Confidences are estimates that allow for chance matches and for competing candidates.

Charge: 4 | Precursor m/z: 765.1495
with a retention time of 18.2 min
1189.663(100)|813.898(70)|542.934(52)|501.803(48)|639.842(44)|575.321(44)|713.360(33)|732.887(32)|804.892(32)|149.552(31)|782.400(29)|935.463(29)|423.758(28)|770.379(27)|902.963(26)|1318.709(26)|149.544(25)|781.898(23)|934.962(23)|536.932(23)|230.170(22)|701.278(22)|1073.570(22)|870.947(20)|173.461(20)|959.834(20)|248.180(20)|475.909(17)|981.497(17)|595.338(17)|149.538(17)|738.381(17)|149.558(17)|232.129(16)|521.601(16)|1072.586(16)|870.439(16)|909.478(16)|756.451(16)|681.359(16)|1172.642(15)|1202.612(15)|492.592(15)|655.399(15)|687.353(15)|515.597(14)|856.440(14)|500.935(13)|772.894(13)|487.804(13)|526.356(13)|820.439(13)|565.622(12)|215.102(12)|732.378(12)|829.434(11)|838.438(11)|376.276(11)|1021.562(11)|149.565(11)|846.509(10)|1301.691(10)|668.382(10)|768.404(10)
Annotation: {"y2-NH3": 215.102, "whole tag": 230.170, "y2": 232.129, "b4^2": 423.758, "b6^2": 501.803, "internal PAK[TMT6plex]": 526.356, "b7^2": 575.321, "y9^2": 595.338, "b8^2": 639.842, "internal EPAK[TMT6plex]": 655.399, "b9^2": 713.360, "internal PAK[TMT6plex]ET": 756.451, "b10^2": 770.379, "b11-H2O^2": 804.892, "b11^2": 813.898, "b4": 846.509, "b12^2": 870.439, "b12^2+i": 870.947, "b13^2": 934.962, "b13^2+i": 935.463, "y9-NH3": 1172.642, "y9": 1189.663, "y10-NH3": 1301.691, "y10": 1318.709}
Call: [TMT6plex]-SGK[TMT6plex]DGVM[Oxidation]EM[Oxidation]NSIEPAK[TMT6plex]ETTTNV
Chance of being right: 0.99
Chemical formula: C119[13C]12H220N29[15N]3O46S2
Theoretical neutral mass: 3056.5615 Da
Mass error: +2.4 ppm
Matched intensity: 49%

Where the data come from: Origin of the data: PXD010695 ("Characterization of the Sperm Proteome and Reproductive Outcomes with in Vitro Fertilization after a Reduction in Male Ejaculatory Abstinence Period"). The origin of the sample is Homo sapiens. The sample: material: sperm from semen; clinical group: normal. Digest: trypsin. Instrument: Orbitrap Fusion, HCD.